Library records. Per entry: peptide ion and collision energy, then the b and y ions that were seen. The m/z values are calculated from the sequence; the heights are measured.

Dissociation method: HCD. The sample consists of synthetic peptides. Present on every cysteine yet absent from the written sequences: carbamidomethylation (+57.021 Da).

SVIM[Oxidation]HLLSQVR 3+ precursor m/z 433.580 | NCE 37
    Mz=175.1190, int=32, id=y1
    Mz=187.1077, int=16, id=b2
    Mz=274.1874, int=6, id=y2
    Mz=300.1918, int=1, id=b3
    Mz=402.2459, int=8, id=y3
    Mz=426.7561, int=30, id=y7++
    Mz=489.2780, int=53, id=y4
    Mz=500.2738, int=8, id=y8++
    Mz=556.8159, int=2, id=y9++
    Mz=602.3621, int=100, id=y5
    Mz=715.4461, int=85, id=y6
    Mz=852.5050, int=43, id=y7

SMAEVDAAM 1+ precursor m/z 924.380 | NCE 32
    Mz=150.0583, int=8, id=y1
    Mz=219.0798, int=83, id=b2
    Mz=221.0954, int=10, id=y2
    Mz=290.1169, int=99, id=b3
    Mz=419.1595, int=100, id=b4
    Mz=518.2279, int=24, id=b5
    Mz=633.2549, int=11, id=b6
    Mz=704.2920, int=13, id=b7

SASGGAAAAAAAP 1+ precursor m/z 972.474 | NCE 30
    Mz=187.1077, int=24, id=y2
    Mz=431.1885, int=21, id=b6
    Mz=502.2256, int=34, id=b7
    Mz=573.2627, int=58, id=b8
    Mz=644.2998, int=94, id=b9
    Mz=715.3369, int=100, id=b10
    Mz=786.3741, int=32, id=b11

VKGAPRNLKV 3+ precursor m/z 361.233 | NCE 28
    Mz=118.0863, int=19, id=y1
    Mz=227.1446, int=2, id=b5++
    Mz=228.1707, int=9, id=b2
    Mz=246.1812, int=16, id=y2
    Mz=305.1952, int=46, id=b6++
    Mz=356.2292, int=4, id=b4
    Mz=359.2653, int=3, id=y3
    Mz=362.2166, int=4, id=b7++
    Mz=363.7347, int=17, id=y6++
    Mz=399.2532, int=7, id=y7++
    Mz=418.7587, int=15, id=b8++
    Mz=427.7640, int=86, id=y8++
    Mz=482.8062, int=8, id=b9++
    Mz=491.8115, int=100, id=y9++
    Mz=629.4093, int=2, id=y5
    Mz=726.4621, int=36, id=y6
    Mz=797.4992, int=8, id=y7
    Mz=836.5101, int=3, id=b8
    Mz=854.5207, int=44, id=y8

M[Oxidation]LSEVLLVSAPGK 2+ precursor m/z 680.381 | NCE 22
    Mz=147.1128, int=2, id=y1
    Mz=204.1343, int=3, id=y2
    Mz=261.1267, int=76, id=b2
    Mz=301.1870, int=77, id=y3
    Mz=348.1588, int=18, id=b3
    Mz=372.2242, int=41, id=y4
    Mz=459.2562, int=65, id=y5
    Mz=477.2014, int=21, id=b4
    Mz=558.3246, int=40, id=y6
    Mz=576.2698, int=31, id=b5
    Mz=689.3538, int=23, id=b6
    Mz=784.4927, int=63, id=y8
    Mz=802.4379, int=27, id=b7
    Mz=883.5612, int=34, id=y9
    Mz=901.5063, int=34, id=b8
    Mz=988.5383, int=20, id=b9
    Mz=1012.6037, int=36, id=y10
    Mz=1059.5754, int=6, id=b10
    Mz=1099.6357, int=100, id=y11
    Mz=1212.7198, int=5, id=y12

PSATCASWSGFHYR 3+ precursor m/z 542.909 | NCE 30
    Mz=175.1190, int=17, id=y1
    Mz=185.0921, int=19, id=b2
    Mz=238.1242, int=17, id=y3++
    Mz=256.1292, int=8, id=b3
    Mz=311.6584, int=5, id=y4++
    Mz=338.1823, int=19, id=y2
    Mz=340.1692, int=17, id=y5++
    Mz=357.1768, int=8, id=b4
    Mz=383.6852, int=24, id=y6++
    Mz=475.2412, int=22, id=y3
    Mz=476.7249, int=8, id=y7++
    Mz=517.2075, int=10, id=b5
    Mz=520.2408, int=6, id=y8++
    Mz=555.7594, int=7, id=y9++
    Mz=588.2446, int=11, id=b6
    Mz=622.3096, int=15, id=y4
    Mz=635.7747, int=17, id=y10++
    Mz=675.2767, int=20, id=b7
    Mz=679.3311, int=61, id=y5
    Mz=686.2986, int=17, id=y11++
    Mz=721.8171, int=15, id=y12++
    Mz=765.3331, int=26, id=y13++
    Mz=766.3631, int=100, id=y6
    Mz=952.4424, int=37, id=y7
    Mz=1039.4745, int=31, id=y8
    Mz=1110.5116, int=18, id=y9
    Mz=1270.5422, int=3, id=y10

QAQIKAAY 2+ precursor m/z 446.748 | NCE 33
    Mz=182.0812, int=100, id=y1
    Mz=200.1030, int=26, id=b2
    Mz=253.1183, int=25, id=y2
    Mz=324.1554, int=4, id=y3
    Mz=328.1616, int=8, id=b3
    Mz=347.2001, int=21, id=y6++
    Mz=356.2110, int=9, id=b7++
    Mz=452.2504, int=54, id=y4
    Mz=565.3344, int=24, id=y5
    Mz=640.3777, int=3, id=b6
    Mz=693.3930, int=11, id=y6
    Mz=711.4148, int=4, id=b7
    Mz=764.4301, int=3, id=y7

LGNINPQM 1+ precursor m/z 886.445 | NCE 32
    Mz=171.1128, int=6, id=b2
    Mz=278.1169, int=16, id=y2
    Mz=285.1557, int=41, id=b3
    Mz=375.1697, int=100, id=y3
    Mz=398.2398, int=8, id=b4
    Mz=489.2126, int=14, id=y4
    Mz=512.2827, int=14, id=b5
    Mz=609.3355, int=4, id=b6
    Mz=737.3940, int=3, id=b7

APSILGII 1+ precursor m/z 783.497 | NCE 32
    Mz=132.1019, int=5, id=y1
    Mz=169.0972, int=16, id=b2
    Mz=245.1860, int=13, id=y2
    Mz=256.1292, int=89, id=b3
    Mz=369.2133, int=100, id=b4
    Mz=482.2973, int=55, id=b5
    Mz=539.3188, int=87, id=b6
    Mz=652.4028, int=49, id=b7

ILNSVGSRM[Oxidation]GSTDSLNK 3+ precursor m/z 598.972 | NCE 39
    Mz=147.1128, int=43, id=y1
    Mz=227.1754, int=52, id=b2
    Mz=261.1557, int=100, id=y2
    Mz=341.2183, int=7, id=b3
    Mz=374.2398, int=15, id=y3
    Mz=428.2504, int=3, id=b4
    Mz=461.2718, int=43, id=y4
    Mz=576.2988, int=5, id=y5
    Mz=606.2879, int=2, id=y11++
    Mz=634.7986, int=20, id=y12++
    Mz=677.3464, int=5, id=y6
    Mz=684.3328, int=9, id=y13++
    Mz=727.8488, int=8, id=y14++
    Mz=764.3785, int=3, id=y7
    Mz=784.8703, int=11, id=y15++
    Mz=821.4000, int=8, id=y8
    Mz=841.4124, int=6, id=y16++
    Mz=1268.5900, int=3, id=y12

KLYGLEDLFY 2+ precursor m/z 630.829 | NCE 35
    Mz=182.0812, int=100, id=y1
    Mz=242.1863, int=4, id=b2
    Mz=329.1496, int=46, id=y2
    Mz=405.2496, int=6, id=b3
    Mz=410.2160, int=3, id=b7++
    Mz=462.2711, int=2, id=b4
    Mz=575.3552, int=11, id=b5
    Mz=704.3978, int=8, id=b6
    Mz=819.4247, int=42, id=b7
    Mz=932.5088, int=50, id=b8
    Mz=1079.5771, int=17, id=b9

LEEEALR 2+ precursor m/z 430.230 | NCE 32
    Mz=175.1190, int=21, id=y1
    Mz=243.1339, int=24, id=b2
    Mz=288.2030, int=9, id=y2
    Mz=359.2401, int=21, id=y3
    Mz=372.1765, int=1, id=b3
    Mz=488.2827, int=26, id=y4
    Mz=617.3253, int=100, id=y5
    Mz=746.3679, int=60, id=y6

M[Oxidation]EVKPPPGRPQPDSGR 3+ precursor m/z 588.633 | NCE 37
    Mz=175.1190, int=3, id=y1
    Mz=277.0853, int=16, id=b2
    Mz=319.1725, int=30, id=y3
    Mz=376.1537, int=14, id=b3
    Mz=434.1994, int=1, id=y4
    Mz=531.2521, int=2, id=y5
    Mz=533.7731, int=6, id=y10++
    Mz=582.2994, int=24, id=y11++
    Mz=601.3014, int=2, id=b5
    Mz=630.8258, int=100, id=y12++
    Mz=694.8733, int=17, id=y13++
    Mz=744.4075, int=6, id=y14++
    Mz=756.3635, int=6, id=y7
    Mz=808.9288, int=1, id=y15++
    Mz=1066.5388, int=1, id=y10

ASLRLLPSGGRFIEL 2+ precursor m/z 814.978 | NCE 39
    Mz=132.1019, int=6, id=y1
    Mz=159.0764, int=7, id=b2
    Mz=261.1445, int=2, id=y2
    Mz=272.1605, int=7, id=b3
    Mz=428.2616, int=39, id=b4
    Mz=541.3456, int=16, id=b5
    Mz=554.8329, int=35, id=b11++
    Mz=628.3671, int=9, id=b12++
    Mz=654.4297, int=47, id=b6
    Mz=677.3981, int=2, id=y5
    Mz=679.4012, int=7, id=y12++
    Mz=684.9092, int=8, id=b13++
    Mz=734.4196, int=1, id=y6
    Mz=735.9432, int=11, id=y13++
    Mz=749.4304, int=24, id=b14++
    Mz=751.4825, int=2, id=b7
    Mz=791.4410, int=6, id=y7
    Mz=838.5145, int=6, id=b8
    Mz=878.4730, int=11, id=y8
    Mz=895.5359, int=6, id=b9
    Mz=952.5574, int=9, id=b10
    Mz=975.5258, int=100, id=y9
    Mz=1088.6099, int=36, id=y10
    Mz=1201.6940, int=25, id=y11